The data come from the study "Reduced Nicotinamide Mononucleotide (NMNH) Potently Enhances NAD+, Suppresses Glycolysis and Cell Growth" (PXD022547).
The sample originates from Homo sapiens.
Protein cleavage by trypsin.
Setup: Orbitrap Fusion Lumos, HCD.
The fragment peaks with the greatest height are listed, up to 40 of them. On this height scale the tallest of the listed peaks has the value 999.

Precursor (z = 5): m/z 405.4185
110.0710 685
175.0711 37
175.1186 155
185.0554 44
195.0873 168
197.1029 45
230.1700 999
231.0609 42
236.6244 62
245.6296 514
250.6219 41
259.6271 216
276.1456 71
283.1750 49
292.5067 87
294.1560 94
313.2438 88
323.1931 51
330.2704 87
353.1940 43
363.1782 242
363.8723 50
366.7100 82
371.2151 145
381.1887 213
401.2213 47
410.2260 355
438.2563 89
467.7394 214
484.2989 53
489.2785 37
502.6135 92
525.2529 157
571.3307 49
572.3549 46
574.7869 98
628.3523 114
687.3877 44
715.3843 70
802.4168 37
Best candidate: HGVSHK[+229.1629]VDDSSGSIGRR
Match probability: 0.99
Cleavages seen: 11 of 16
Protein's organism: Homo sapiens
Order taken from the database: H1-G2, G12-R16
Identified fragments: 175.1186 y1 | 323.1931 y6^2+ | 366.7100 y7^2+ | 410.2260 y8^2+ | 467.7394 y9^2+ | 525.2529 y10^2+ | 574.7869 y11^2+ | 502.6135 y12^3+ | 195.0873 b2 | 294.1560 b3 | 381.1887 b4 | 259.6271 b5^2+ | 438.2563 b6^2+ | 292.5067 b6^3+ | 363.8723 b8^3+ | 371.2151 y3-17 | 484.2989 y4-17 | 571.3307 y5-17 | 628.3523 y6-17 | 715.3843 y7-17 | 802.4168 y8-17 | 401.2213 y8-18^2+ | 276.1456 b3-18 | 363.1782 b4-18 | 250.6219 b5-18^2+ | 353.1940 a4 | 175.0711 int SS | 231.0609 int DD | 687.3877 int K[+229.1629]VDD | 110.0710 H immonium | 230.1700 cleaved tag